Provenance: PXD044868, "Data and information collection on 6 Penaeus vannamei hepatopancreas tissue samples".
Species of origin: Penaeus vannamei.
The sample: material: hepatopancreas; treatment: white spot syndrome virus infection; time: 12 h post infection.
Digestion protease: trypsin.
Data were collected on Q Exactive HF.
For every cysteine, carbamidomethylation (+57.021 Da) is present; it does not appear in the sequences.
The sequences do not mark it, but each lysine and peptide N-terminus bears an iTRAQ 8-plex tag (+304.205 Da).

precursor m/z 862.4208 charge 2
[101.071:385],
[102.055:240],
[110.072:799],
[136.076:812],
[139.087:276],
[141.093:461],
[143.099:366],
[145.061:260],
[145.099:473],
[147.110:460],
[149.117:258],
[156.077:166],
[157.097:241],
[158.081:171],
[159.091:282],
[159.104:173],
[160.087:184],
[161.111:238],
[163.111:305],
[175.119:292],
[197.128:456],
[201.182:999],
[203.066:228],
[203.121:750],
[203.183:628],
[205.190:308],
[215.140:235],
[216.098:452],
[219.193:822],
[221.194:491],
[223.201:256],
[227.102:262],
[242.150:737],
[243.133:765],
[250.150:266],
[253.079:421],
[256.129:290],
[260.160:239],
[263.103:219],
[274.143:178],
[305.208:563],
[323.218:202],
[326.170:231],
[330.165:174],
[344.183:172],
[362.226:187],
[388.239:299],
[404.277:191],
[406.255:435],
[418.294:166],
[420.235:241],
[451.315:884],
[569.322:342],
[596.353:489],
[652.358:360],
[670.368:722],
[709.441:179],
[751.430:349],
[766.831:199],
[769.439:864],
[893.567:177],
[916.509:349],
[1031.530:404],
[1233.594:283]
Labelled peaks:
* 260.160 = y2
* 406.255 = b1
* 569.322 = b2
* 670.368 = b3
* 769.439 = b4
* 916.509 = b5
* 1031.530 = b6
* 1233.594 = b8
* 242.150 = y2-H2O
* 243.133 = y2-NH3
* 330.165 = y3-NH3
* 652.358 = b3-H2O
* 751.430 = b4-H2O
* 101.071 = immonium Q
* 136.076 = immonium Y
Best hit: TYTVFDSDSGSQL
Estimated probability: 0.99
Other contenders: -
Calculated monoisotopic mass: 1722.8255 Da | Explained intensity: 30% | Bond coverage: 8 of 12 | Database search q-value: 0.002 | From protein: VWFA domain-containing protein (C7M84_015310, A0A423SR26) | Location: 457-469 | Neutral mass: 1722.827 Da | Order not fixed by the main ion series: S7-D8, S9-S11, Q12-L13